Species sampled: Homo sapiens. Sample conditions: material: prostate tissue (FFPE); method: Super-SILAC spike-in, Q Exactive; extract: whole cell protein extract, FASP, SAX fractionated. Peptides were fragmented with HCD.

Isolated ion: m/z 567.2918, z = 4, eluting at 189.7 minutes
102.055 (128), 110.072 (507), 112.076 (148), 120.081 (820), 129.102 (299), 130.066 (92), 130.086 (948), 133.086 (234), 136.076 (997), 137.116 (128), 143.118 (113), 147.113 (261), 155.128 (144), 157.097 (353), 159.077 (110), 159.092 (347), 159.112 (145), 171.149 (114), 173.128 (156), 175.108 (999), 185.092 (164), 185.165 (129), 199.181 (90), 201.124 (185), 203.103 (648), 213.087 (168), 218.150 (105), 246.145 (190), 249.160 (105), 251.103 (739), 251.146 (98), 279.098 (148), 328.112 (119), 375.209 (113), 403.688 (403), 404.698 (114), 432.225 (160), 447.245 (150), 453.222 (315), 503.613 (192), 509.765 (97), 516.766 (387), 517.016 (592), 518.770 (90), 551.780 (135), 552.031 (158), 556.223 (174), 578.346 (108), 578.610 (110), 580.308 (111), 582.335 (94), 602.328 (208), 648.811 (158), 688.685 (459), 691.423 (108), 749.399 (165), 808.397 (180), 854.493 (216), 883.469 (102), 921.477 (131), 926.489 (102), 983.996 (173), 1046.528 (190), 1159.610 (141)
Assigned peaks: 147.113 = y1 +K | 218.150 = y2 +A | 582.335 = y5 +HNI | 883.469 = y8 +DVS | 1046.528 = y9 +Y | 1159.610 = y10 +I | 580.308 = y10^2 | 503.613 = y13^3 +LHV | 926.489 = y16^2 +DLD | 983.996 = y17^2 +D | 688.685 = y18^3 +P | 516.766 = y18^4 | 203.103 = b2 +TT | 129.102 = y1-H2O | 130.086 = y1-NH3 | 201.124 = y2-NH3 | 185.092 = b2-H2O | 175.108 = a2 | 213.087 = internal-PD | 251.103 = internal-YD-CO | 279.098 = internal-YD | 328.112 = internal-PDD | 556.223 = internal-PDDLD | 110.072 = immonium H | 136.076 = immonium Y | 517.016 = y18^4+i
Leading candidate: TTPDDLDLHVIYDVSHNIAK (0.99)
Theoretical neutral mass: 2265.1277 Da | Precursor error: +4.6 ppm | Protein match: RNA-splicing ligase RtcB homolog (RTCB, Q9Y3I0) | Residues: 338-357 | Taxon: Homo sapiens